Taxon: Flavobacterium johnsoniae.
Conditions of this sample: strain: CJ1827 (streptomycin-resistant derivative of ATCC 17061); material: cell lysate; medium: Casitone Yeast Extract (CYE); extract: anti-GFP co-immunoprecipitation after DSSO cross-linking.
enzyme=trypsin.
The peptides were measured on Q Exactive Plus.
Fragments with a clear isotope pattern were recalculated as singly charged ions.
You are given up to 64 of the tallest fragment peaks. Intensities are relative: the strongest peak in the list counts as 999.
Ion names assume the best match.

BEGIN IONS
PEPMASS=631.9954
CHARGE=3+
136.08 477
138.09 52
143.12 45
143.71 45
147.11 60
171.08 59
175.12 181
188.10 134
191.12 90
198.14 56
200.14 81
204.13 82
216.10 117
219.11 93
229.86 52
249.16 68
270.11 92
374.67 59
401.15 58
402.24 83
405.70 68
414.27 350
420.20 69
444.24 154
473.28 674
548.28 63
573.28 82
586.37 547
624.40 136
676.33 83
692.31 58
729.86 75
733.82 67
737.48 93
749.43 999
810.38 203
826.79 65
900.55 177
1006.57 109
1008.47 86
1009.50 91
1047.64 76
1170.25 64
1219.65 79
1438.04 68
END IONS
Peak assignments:
m/z 136.08: imm(Y)
m/z 175.12: y1
m/z 191.12: a2
m/z 219.11: b2
m/z 270.11: int. PDG
m/z 402.24: y3
m/z 473.28: y4
m/z 548.28: b5
m/z 586.37: y5
m/z 676.33: b6
m/z 749.43: y6
m/z 1006.57: y9
Sequence: FAESLQPDGSLYIANLR (0.99)
Modifications: none | Molecular formula: C85H132N22O27 | Monoisotopic mass: 1892.9632 Da | Bond coverage: 9 of 16 | Protein's organism: Flavobacterium johnsoniae | Order not shown by the fragments: F1-A2, E3-L5, P7-D8, G9-L11, N15-L16